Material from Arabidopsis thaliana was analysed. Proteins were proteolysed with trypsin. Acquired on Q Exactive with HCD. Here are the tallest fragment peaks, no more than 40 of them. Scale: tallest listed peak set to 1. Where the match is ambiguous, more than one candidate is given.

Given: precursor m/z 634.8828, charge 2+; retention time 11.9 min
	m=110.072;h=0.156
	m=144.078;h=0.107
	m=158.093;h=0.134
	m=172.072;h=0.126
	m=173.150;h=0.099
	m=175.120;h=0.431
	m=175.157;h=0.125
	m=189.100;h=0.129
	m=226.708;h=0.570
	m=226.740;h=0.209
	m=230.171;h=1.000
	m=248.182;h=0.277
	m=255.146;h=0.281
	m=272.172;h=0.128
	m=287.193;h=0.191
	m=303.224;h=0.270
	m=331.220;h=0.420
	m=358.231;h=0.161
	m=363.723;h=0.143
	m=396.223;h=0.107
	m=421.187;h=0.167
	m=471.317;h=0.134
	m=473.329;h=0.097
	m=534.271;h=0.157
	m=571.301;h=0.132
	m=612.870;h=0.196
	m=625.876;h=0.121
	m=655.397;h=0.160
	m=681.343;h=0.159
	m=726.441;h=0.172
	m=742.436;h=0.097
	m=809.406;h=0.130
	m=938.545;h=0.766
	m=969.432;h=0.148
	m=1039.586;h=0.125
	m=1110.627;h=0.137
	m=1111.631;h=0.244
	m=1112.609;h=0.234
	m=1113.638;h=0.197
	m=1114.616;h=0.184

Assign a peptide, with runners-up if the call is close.
[TMT6plex]-TPVQAVATPR
Assignment confidence: very strong

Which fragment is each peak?
158.093: y1-NH3; 175.120: y1; 230.171: cleaved tag; 255.146: y2-NH3; 272.172: y2; 303.224: a1; 331.220: b1; 396.223: internal PVQA; 625.876: precursor-H2O(2+); 655.397: b4; 726.441: b5; 742.436: y7; 938.545: y9